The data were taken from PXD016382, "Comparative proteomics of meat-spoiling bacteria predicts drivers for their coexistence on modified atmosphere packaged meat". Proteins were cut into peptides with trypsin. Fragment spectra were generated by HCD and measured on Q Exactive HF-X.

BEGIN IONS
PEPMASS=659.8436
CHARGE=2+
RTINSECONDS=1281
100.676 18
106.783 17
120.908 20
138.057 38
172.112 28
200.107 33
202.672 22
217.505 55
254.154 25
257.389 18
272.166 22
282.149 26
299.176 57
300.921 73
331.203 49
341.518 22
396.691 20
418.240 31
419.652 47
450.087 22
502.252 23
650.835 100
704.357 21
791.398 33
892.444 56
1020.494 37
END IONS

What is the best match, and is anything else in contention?
QAVQTSAQSSPSK
Chance of being right: 99%

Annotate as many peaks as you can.
y3 (331.203) | y4 (418.240) | y7 (704.357) | y8 (791.398) | y9 (892.444) | y10 (1020.494) | b2 (200.107) | b3 (299.176) | y10-NH3++ (502.252) | b3-NH3 (282.149) | a2 (172.112) | prec-H2O++ (650.835)